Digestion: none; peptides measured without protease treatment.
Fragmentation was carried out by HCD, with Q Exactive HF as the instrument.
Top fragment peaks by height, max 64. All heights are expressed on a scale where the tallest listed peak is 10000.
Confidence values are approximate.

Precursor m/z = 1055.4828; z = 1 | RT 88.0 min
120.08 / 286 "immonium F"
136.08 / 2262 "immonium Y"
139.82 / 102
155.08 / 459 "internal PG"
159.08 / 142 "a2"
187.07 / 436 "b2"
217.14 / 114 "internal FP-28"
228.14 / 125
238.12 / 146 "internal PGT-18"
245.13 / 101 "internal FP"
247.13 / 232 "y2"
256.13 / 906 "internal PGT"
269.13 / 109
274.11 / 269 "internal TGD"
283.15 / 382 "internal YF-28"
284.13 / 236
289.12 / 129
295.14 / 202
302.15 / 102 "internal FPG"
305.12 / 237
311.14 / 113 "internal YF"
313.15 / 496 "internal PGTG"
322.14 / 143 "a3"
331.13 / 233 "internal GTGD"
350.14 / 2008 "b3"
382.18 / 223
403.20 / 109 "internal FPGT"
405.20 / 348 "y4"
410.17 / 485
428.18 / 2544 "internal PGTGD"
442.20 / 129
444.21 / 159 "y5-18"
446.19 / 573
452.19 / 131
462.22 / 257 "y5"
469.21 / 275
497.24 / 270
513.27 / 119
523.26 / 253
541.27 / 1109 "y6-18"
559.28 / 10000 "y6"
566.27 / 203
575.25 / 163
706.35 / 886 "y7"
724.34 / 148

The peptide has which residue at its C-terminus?
Leucine or isoleucine, L/I.

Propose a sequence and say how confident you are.
GEYFPGTGDL (0.99)

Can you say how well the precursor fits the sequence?
Error +14.0 ppm vs. calculated m/z 1055.4680.

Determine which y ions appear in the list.
y2, y4, y5, y6 and y7.

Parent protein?
Histone deacetylase 1 (HDAC1, Q13547), residues 202 to 211; it is shared, with other genes numbering 1.

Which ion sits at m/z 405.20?
m/z 405.20, ion y4, the last 4 residues (TGDL), charge 1+.